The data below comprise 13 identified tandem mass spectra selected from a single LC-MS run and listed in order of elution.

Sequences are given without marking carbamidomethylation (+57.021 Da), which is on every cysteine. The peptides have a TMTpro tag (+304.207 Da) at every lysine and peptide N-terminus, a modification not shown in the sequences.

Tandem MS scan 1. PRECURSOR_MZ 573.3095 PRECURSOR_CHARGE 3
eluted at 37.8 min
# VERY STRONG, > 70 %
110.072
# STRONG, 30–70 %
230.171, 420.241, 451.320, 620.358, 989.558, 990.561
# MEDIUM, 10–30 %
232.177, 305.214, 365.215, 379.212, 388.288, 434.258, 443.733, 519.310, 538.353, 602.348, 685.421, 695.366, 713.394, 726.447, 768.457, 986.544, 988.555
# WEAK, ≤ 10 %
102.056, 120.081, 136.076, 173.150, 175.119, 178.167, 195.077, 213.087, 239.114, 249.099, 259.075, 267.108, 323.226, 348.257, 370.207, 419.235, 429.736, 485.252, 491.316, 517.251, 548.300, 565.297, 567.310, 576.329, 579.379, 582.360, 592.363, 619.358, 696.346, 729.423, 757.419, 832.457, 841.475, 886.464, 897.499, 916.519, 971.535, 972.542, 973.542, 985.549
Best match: DVTHEM[+15.9949]FSK
P(correct): 0.99
Interpreted peaks: 110.072 Imm-H, 420.241 b1, 620.358 b3, 451.320 y1, 538.353 y2, 305.214 cleaved tag, 443.733 b5²⁺, 519.310 b2, 379.212 b4²⁺, 602.348 b3-H2O, 685.421 y3, 768.457 y4-CH4SO, 567.310 precursor-H2O³⁺, 370.207 b4-H2O²⁺, 120.081 Imm-F, 897.499 y5-CH4SO, 239.114 int TH, 267.108 int HE, 592.363 a3, 757.419 b4, 517.251 b6²⁺, 729.423 a4, 102.056 Imm-E, 491.316 a2, 886.464 b5, 832.457 y4, 249.099 int HE-H2O

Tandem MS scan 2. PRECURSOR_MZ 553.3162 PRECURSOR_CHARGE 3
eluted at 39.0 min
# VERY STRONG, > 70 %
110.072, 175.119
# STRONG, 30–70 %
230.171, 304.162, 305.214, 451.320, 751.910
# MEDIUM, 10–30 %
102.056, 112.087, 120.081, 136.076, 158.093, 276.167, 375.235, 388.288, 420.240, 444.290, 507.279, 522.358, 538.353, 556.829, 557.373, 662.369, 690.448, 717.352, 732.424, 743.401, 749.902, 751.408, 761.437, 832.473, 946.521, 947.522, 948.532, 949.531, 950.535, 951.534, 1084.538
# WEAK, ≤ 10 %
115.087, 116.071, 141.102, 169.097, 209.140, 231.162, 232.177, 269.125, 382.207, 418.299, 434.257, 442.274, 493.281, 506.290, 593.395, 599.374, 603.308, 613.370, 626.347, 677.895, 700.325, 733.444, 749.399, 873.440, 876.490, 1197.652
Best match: RIPNGVNGLEER
P(correct): 0.99
Interpreted peaks: 175.119 y1, 304.162 y2, 305.214 cleaved tag, 1084.538 y10, 557.373 b2-NH3, 556.829 b8²⁺, 717.352 y6, 112.087 Imm-R-NH3, 158.093 y1-NH3, 102.056 Imm-E, 269.125 int PNG, 873.440 y8, 613.370 b9²⁺, 603.308 y5, 231.162 b1²⁺, 382.207 int IPNG, 677.895 b10²⁺, 700.325 y6-NH3

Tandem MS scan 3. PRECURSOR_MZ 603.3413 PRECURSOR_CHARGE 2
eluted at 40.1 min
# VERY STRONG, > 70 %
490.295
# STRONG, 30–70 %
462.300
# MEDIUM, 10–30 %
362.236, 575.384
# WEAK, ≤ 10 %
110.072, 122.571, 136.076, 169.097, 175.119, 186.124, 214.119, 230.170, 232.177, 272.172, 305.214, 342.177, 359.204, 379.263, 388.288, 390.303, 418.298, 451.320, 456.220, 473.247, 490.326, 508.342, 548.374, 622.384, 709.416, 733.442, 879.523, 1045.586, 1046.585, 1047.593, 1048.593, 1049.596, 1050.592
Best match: LLSDNPSR
P(correct): 0.90
Interpreted peaks: 473.247 y4, 175.119 y1, 305.214 cleaved tag, 418.298 b1, 342.177 y3-NH3, 733.442 b4, 359.204 y3, 456.220 y4-NH3, 390.303 a1

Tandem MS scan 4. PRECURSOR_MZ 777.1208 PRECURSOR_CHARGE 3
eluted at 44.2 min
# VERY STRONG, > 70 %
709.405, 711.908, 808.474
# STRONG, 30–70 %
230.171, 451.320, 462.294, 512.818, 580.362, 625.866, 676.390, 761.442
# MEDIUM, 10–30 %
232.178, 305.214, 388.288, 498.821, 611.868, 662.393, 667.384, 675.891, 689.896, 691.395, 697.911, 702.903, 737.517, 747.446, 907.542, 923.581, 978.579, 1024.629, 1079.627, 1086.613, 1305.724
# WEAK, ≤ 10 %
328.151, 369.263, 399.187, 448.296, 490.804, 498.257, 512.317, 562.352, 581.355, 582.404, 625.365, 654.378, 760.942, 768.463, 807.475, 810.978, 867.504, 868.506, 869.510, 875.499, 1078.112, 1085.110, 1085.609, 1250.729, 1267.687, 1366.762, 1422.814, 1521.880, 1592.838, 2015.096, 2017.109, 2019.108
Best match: KGETPETAVVEEK
P(correct): 0.99
Interpreted peaks: 711.908 b8²⁺, 808.474 y4, 709.405 y3, 676.390 b7²⁺, 451.320 y1, 761.442 b9²⁺, 580.362 y2, 512.818 b4²⁺, 625.866 b6²⁺, 462.294 b3²⁺, 702.903 b8-H2O²⁺, 907.542 y5, 305.214 cleaved tag, 667.384 b7-H2O²⁺, 1305.724 y9, 1024.629 b4, 978.579 y6, 923.581 b3, 1079.627 y7, 737.517 b1, 691.395 y3-H2O, 810.978 b10²⁺, 562.352 y2-H2O, 399.187 int PETA, 369.263 b1²⁺, 328.151 int ETP, 1422.814 b8, 1521.880 b9, 1250.729 b6, 498.257 int PETAV, 875.499 b11²⁺, 1592.838 y12

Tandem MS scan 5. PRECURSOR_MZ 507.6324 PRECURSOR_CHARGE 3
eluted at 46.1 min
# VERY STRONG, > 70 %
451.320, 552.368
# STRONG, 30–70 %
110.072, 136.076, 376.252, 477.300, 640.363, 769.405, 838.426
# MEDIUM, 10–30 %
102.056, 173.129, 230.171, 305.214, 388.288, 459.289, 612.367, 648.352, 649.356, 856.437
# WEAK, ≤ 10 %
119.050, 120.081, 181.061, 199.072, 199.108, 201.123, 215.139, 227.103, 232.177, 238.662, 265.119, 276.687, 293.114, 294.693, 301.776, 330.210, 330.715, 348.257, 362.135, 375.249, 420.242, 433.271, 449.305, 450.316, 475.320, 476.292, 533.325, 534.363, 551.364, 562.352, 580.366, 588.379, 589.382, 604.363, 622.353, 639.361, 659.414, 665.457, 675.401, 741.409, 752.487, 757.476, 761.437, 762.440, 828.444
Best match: ATYESITK
P(correct): 0.99
Interpreted peaks: 552.368 y2, 451.320 y1, 477.300 b2, 136.076 Imm-Y, 640.363 b3, 376.252 b1, 838.426 b5-H2O, 769.405 b4, 102.056 Imm-E, 173.129 int SI-CO, 305.214 cleaved tag, 856.437 b5, 459.289 b2-H2O, 612.367 a3, 622.353 b3-H2O, 741.409 a4, 348.257 a1, 828.444 a5, 752.487 y4, 449.305 a2, 665.457 y3, 276.687 y2²⁺, 201.123 int SI, 215.139 int IT, 293.114 int YE, 265.119 int TY

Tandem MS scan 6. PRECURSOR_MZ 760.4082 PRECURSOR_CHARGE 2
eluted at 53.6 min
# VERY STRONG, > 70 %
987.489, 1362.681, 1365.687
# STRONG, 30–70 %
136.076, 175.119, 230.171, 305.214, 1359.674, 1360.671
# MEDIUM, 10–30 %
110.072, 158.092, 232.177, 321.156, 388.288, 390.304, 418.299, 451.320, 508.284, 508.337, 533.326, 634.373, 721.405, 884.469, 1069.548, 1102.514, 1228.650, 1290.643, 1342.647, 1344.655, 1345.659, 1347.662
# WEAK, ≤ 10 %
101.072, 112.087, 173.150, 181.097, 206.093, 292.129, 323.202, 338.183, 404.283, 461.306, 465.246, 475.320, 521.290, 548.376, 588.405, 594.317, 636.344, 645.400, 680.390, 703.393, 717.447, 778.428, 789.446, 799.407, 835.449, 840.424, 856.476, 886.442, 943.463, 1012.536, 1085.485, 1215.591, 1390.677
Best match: IDTSYQGIYR
P(correct): 0.99
Interpreted peaks: 987.489 y8, 175.119 y1, 136.076 Imm-Y, 305.214 cleaved tag, 418.299 b1, 533.326 b2, 1102.514 y9, 321.156 y2-NH3, 721.405 b4, 1069.548 b7, 390.304 a1, 634.373 b3, 508.284 y4, 158.092 y1-NH3, 884.469 b5, 886.442 y7, 703.393 b4-H2O, 338.183 y2, 799.407 y6, 101.072 Imm-Q, 1012.536 b6, 112.087 Imm-R-NH3, 1085.485 y9-NH3, 636.344 y5, 856.476 a5

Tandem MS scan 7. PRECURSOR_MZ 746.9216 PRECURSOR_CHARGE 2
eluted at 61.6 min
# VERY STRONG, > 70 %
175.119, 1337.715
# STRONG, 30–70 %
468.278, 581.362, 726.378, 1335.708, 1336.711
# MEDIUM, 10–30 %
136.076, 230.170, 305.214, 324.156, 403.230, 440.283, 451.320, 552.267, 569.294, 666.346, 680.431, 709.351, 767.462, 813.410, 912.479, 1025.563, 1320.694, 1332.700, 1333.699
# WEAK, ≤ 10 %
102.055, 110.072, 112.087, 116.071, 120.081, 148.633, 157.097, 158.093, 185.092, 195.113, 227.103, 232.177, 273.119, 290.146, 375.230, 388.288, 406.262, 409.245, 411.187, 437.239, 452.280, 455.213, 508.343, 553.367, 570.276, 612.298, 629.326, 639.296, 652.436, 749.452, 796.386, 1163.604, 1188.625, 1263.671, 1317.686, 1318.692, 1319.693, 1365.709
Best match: YLVSPPEIDR
P(correct): 0.99
Interpreted peaks: 175.119 y1, 468.278 b1, 726.378 y6, 581.362 b2, 709.351 y6-NH3, 767.462 b4, 680.431 b3, 305.214 cleaved tag, 403.230 y3, 813.410 y7, 440.283 a1, 552.267 int PPEID, 1025.563 y9, 912.479 y8, 324.156 int PPE, 136.076 Imm-Y, 749.452 b4-H2O, 437.239 int PPEI, 158.093 y1-NH3, 112.087 Imm-R-NH3, 273.119 y2-NH3, 796.386 y7-NH3, 227.103 int PE, 629.326 y5, 553.367 a2, 455.213 int PEID, 157.097 int SP-CO, 185.092 int SP, 411.187 int SPPE, 652.436 a3, 290.146 y2, 102.055 Imm-E, 612.298 y5-NH3, 195.113 int PP

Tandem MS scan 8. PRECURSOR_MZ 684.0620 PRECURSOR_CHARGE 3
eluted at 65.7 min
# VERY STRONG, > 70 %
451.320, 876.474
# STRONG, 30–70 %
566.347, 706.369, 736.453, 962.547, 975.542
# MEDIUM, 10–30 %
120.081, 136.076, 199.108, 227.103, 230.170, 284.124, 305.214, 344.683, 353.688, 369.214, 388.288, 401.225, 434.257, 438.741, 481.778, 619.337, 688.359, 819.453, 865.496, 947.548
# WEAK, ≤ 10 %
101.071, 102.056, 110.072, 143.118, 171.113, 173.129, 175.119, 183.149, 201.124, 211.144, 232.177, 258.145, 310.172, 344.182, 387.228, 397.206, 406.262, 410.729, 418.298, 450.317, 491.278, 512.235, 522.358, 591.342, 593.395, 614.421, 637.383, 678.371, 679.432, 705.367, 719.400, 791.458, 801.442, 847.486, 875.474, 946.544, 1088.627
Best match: EGQSIGVIPEGIDK
P(correct): 0.99
Interpreted peaks: 876.474 b6, 451.320 y1, 706.369 b4, 566.347 y2, 962.547 y6, 975.542 b7, 736.453 y4, 619.337 b3, 284.124 int PEG, 199.108 int PE-CO, 227.103 int PE, 688.359 b4-H2O, 434.257 b1, 305.214 cleaved tag, 481.778 y6²⁺, 819.453 b5, 947.548 a7, 865.496 y5, 678.371 a4, 1088.627 b8, 679.432 y3, 491.278 b2, 183.149 int IP-CO, 791.458 a5, 801.442 b5-H2O, 211.144 int IP, 173.129 int SI-CO, 102.056 Imm-E, 512.235 int PEGID, 397.206 int IPEG, 591.342 a3, 101.071 Imm-Q, 847.486 y5-H2O, 201.124 int SI, 171.113 int IG, 143.118 int IG-CO, 406.262 a1, 258.145 int SIG

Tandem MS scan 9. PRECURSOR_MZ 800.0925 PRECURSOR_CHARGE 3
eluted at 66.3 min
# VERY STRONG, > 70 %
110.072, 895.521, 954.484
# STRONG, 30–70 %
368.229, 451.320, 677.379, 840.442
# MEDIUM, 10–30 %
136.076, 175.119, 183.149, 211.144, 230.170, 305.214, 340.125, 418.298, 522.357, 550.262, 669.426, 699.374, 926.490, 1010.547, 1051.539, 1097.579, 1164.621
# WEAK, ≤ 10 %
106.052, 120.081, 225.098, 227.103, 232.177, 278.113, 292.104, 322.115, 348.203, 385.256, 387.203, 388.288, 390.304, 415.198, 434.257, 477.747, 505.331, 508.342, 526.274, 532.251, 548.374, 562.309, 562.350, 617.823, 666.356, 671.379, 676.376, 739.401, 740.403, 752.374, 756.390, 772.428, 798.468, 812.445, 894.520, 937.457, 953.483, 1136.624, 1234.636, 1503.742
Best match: LSGDYNPLHSDPEFAK
P(correct): 0.99
Interpreted peaks: 954.484 b6, 110.072 Imm-H, 895.521 y5, 677.379 b4, 451.320 y1, 840.442 b5, 136.076 Imm-Y, 418.298 b1, 522.357 y2, 1164.621 b8, 340.125 int HSD, 669.426 y3, 183.149 int PL-CO, 305.214 cleaved tag, 1097.579 y7, 1051.539 b7, 926.490 a6, 550.262 int PLHSD, 1010.547 y6, 211.144 int PL, 752.374 b11²⁺, 1234.636 y8, 225.098 int HS, 278.113 int YN, 1136.624 a8, 505.331 b2, 390.304 a1, 227.103 int PE, 617.823 y8²⁺, 322.115 int HSD-H2O, 798.468 y4, 812.445 a5, 562.350 b3, 937.457 b6-NH3, 348.203 int PLH, 120.081 Imm-F, 1503.742 b11

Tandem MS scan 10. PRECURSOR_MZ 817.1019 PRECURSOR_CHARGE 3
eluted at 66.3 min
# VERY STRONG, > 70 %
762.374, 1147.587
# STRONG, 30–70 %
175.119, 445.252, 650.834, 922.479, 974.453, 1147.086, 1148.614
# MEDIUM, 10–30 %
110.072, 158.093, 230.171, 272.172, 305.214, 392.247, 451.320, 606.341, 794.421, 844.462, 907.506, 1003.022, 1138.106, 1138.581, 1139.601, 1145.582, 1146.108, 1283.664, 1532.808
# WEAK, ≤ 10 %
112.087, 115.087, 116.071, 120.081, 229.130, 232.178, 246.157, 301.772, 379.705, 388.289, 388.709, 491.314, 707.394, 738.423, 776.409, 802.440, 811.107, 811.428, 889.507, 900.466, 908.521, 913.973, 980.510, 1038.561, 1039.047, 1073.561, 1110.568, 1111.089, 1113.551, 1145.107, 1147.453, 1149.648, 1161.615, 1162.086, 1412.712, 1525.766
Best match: SVDTSLLEGLRPDSTEAQAR
P(correct): 0.99
Interpreted peaks: 762.374 y7, 922.479 y17²⁺, 175.119 y1, 974.453 y9, 650.834 y12²⁺, 445.252 y4, 606.341 b3, 305.214 cleaved tag, 794.421 b5, 907.506 b6, 844.462 b13²⁺, 392.247 b1, 158.093 y1-NH3, 1003.022 b16²⁺, 738.423 b11²⁺, 776.409 b5-H2O, 112.087 Imm-R-NH3, 811.428 precursor-NH3³⁺, 913.973 y17-NH3²⁺, 246.157 y2, 229.130 y2-NH3, 707.394 b4, 1525.766 y14-NH3, 491.314 b2

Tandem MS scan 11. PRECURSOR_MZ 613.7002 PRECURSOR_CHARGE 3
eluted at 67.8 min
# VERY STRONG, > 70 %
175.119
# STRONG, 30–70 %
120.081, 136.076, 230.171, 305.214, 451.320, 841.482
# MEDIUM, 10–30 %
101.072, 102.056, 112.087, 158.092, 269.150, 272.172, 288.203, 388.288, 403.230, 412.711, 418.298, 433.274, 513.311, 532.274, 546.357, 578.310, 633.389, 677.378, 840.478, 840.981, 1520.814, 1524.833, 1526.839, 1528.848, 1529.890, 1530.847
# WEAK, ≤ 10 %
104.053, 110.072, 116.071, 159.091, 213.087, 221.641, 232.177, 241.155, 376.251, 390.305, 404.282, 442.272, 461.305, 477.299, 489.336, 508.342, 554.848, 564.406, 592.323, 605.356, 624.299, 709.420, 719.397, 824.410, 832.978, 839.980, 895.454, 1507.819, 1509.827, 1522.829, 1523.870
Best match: LQSIKEEIDR
P(correct): 0.99
Interpreted peaks: 175.119 y1, 305.214 cleaved tag, 546.357 b2, 418.298 b1, 102.056 Imm-E, 403.230 y3, 158.092 y1-NH3, 532.274 y4, 633.389 b3, 101.072 Imm-Q, 112.087 Imm-R-NH3, 390.305 a1

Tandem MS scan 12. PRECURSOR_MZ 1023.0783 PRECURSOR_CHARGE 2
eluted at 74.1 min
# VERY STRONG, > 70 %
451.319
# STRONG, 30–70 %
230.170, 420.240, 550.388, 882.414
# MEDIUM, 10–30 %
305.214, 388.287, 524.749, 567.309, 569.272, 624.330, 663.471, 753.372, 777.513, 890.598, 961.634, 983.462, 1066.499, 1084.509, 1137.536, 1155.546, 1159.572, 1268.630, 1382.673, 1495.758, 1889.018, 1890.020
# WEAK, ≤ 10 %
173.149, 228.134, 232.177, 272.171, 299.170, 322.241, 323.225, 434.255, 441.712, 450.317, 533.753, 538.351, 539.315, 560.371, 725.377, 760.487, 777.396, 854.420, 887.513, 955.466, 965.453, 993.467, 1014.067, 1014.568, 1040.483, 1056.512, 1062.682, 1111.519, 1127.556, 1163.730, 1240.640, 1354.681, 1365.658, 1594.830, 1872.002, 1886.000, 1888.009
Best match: DFGEETTALNIVK
P(correct): 0.99
Interpreted peaks: 451.319 y1, 420.240 b1, 550.388 y2, 882.414 b5, 1155.546 b8, 777.513 y4, 305.214 cleaved tag, 753.372 b4, 1382.673 b10, 663.471 y3, 1268.630 b9, 1084.509 b7, 983.462 b6, 567.309 b2, 890.598 y5, 1137.536 b8-H2O, 624.330 b3, 1066.499 b7-H2O, 1495.758 b11, 961.634 y6, 725.377 a4, 1062.682 y7, 539.315 a2, 854.420 a5, 228.134 int LN, 965.453 b6-H2O, 1163.730 y8, 1594.830 b12, 1014.568 precursor-NH3²⁺, 1127.556 a8, 760.487 y4-NH3, 1354.681 a10, 299.170 int ALN, 955.466 a6, 1056.512 a7, 1014.067 precursor-H2O²⁺, 1365.658 b10-NH3, 1240.640 a9

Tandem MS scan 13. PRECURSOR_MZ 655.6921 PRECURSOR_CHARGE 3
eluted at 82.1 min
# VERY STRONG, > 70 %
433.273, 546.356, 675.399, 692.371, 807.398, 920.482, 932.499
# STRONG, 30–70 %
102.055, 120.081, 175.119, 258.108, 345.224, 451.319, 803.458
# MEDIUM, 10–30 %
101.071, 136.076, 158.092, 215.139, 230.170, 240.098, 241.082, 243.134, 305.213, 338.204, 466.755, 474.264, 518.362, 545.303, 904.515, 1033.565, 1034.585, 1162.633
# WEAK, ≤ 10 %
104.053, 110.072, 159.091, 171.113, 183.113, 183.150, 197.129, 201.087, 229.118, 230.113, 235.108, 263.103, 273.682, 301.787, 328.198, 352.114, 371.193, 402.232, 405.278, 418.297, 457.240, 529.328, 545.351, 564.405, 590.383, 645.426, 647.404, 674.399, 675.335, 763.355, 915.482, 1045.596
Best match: QLEQEILDFAEGLR
P(correct): 0.99
Interpreted peaks: 433.273 b1, 675.399 b3, 546.356 b2, 920.482 y8, 932.499 b5, 692.371 y6, 807.398 y7, 102.055 Imm-E, 120.081 Imm-F, 175.119 y1, 803.458 b4, 345.224 y3, 258.108 int EQ, 101.071 Imm-Q, 545.303 y5, 1033.565 y9, 240.098 int EQ-H2O, 305.213 cleaved tag, 474.264 y4, 158.092 y1-NH3, 518.362 a2, 243.134 int LE, 215.139 int LE-CO, 647.404 a3, 405.278 a1, 229.118 int LD, 263.103 int DF, 371.193 int LEQ, 328.198 y3-NH3, 230.113 int EQ-CO, 171.113 int GL, 235.108 int DF-CO, 529.328 b2-NH3, 201.087 int AE, 457.240 y4-NH3

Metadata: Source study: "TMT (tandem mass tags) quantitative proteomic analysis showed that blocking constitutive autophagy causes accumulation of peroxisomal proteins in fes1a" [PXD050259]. organism=Arabidopsis thaliana. Nine-day-old seedlings were lysed in SDT buffer, digested with trypsin by FASP, and 100 µg peptides per sample were TMT-labelled. The pooled peptides were fractionated and analysed by LC-MS/MS on a Q Exactive HF. Sample conditions: material: seedlings; medium: MS solid medium. Cleavage enzyme: trypsin. Measured on Q Exactive HF (HCD).